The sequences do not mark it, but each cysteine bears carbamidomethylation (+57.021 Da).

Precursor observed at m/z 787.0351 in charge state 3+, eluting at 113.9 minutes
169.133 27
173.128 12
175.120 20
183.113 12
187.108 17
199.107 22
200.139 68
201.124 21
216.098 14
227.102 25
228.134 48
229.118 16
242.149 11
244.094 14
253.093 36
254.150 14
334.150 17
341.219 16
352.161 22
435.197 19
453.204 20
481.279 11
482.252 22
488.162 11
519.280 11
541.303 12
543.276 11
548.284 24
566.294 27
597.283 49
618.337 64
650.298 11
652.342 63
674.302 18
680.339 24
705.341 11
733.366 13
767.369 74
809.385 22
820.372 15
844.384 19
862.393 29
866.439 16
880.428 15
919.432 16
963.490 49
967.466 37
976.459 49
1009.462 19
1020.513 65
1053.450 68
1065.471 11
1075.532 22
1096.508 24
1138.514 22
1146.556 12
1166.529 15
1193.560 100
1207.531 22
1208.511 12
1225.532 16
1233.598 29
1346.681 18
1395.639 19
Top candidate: HDVTINEEDLPESFDWREK [99%]
Mass error: +3.0 ppm | Matched intensity: 40% | Protein match: Cathepsin F (tag-196, O16454) | Residues: 255-273 | Residues the ladder does not order: H1-D2, E8-D9, W16-K19
Fragment assignments:
169.133 27 n/a
173.128 12 n/a
175.120 20 n/a
183.113 12 n/a
187.108 17 n/a
199.107 22 n/a
200.139 68 n/a
201.124 21 n/a
216.098 14 n/a
227.102 25 n/a
228.134 48 n/a
229.118 16 n/a
242.149 11 n/a
244.094 14 n/a
253.093 36 b2+
254.150 14 n/a
334.150 17 b3-H2O+
341.219 16 n/a
352.161 22 b3+
435.197 19 b4-H2O+
453.204 20 b4+
481.279 11 n/a
482.252 22 n/a
488.162 11 int NEED
519.280 11 n/a
541.303 12 n/a
543.276 11 n/a
548.284 24 b5-H2O+
566.294 27 b5+
597.283 49 y9++
618.337 64 y4+
650.298 11 n/a
652.342 63 a6+
674.302 18 n/a
680.339 24 b6+
705.341 11 n/a
733.366 13 y5+
767.369 74 n/a
809.385 22 b7+
820.372 15 n/a
844.384 19 n/a
862.393 29 n/a
866.439 16 n/a
880.428 15 y6+
919.432 16 n/a
963.490 49 n/a
967.466 37 y7+
976.459 49 n/a
1009.462 19 n/a
1020.513 65 n/a
1053.450 68 b9+
1065.471 11 n/a
1075.532 22 n/a
1096.508 24 y8+
1138.514 22 n/a
1146.556 12 n/a
1166.529 15 b10+
1193.560 100 y9+
1207.531 22 n/a
1208.511 12 n/a
1225.532 16 n/a
1233.598 29 n/a
1346.681 18 n/a
1395.639 19 n/a
Probably co-isolated: NILSAVGVDADAETAK [z=2] - 228.134 -> b2+; 341.219 -> b3+; 519.280 -> y5+; 705.341 -> y7+; 820.372 -> y8+; 919.432 -> y9+; 976.459 -> y10+; 1075.532 -> y11+; 1233.598 -> y13+; 1346.681 -> y14+

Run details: Organisms in this study: Caenorhabditis elegans and Homo sapiens. The proteins underwent trypsin digestion. MS2 spectra: HCD, acquired on Q Exactive HF.